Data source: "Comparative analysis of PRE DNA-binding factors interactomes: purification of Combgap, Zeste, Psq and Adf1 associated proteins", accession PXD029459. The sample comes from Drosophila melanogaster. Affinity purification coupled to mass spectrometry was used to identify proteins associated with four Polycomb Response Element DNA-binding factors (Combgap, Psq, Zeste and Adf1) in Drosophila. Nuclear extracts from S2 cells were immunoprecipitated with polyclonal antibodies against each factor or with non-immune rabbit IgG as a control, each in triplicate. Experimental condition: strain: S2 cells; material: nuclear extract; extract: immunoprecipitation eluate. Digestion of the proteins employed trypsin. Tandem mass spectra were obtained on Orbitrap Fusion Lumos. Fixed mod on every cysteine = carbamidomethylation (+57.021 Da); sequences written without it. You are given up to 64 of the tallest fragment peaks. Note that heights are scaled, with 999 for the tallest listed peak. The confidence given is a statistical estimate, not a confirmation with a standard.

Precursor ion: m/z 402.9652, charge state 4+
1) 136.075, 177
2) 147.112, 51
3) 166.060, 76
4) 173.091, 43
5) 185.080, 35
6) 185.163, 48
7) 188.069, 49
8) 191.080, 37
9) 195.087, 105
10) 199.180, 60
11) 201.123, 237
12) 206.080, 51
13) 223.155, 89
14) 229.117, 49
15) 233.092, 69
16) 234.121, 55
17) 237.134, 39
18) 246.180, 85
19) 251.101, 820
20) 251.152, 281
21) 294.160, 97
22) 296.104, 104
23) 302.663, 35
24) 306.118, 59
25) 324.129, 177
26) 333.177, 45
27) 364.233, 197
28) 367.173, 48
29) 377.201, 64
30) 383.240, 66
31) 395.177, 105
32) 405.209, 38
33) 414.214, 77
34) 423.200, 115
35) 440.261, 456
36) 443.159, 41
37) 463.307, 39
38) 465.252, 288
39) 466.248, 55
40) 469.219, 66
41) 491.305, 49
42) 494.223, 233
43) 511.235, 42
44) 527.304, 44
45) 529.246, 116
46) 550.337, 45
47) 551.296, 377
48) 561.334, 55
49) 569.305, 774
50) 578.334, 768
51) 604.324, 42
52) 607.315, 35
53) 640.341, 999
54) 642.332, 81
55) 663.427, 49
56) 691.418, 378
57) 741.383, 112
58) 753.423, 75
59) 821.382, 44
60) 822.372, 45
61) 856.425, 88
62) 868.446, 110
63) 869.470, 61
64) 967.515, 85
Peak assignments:
147.112: y1 +K
246.180: y2 +V
383.240: y3 +H
440.261: y4 +G
569.305: y5 +E
640.341: y6 +A
753.423: y7 +L
868.446: y8 +D
967.515: y9 +V
529.246: b4
642.332: b5 +I
741.383: b6 +V
856.425: b7 +D
551.296: y5-H2O
511.235: b4-H2O
251.101: a2
195.087: int GH
201.123: int DL-CO
223.155: int IH-CO
229.117: int DL
237.134: int HV
251.152: int IH
306.118: int EGH-H2O
324.129: int EGH
364.233: int IHI
414.214: int YIH
423.200: int EGHV
136.075: immonium Y
Ranking:
1. DYIHIVDLAEGHVK [99%]
Mods: none
Chemical formula: C73H113N19O22
Calculated monoisotopic mass: 1607.8308 Da
Mass error: +0.6 ppm
Explained intensity: 64%
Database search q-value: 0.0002
Organism: Drosophila melanogaster
Neutral mass: 1607.832 Da
Order taken from the database: D1-H4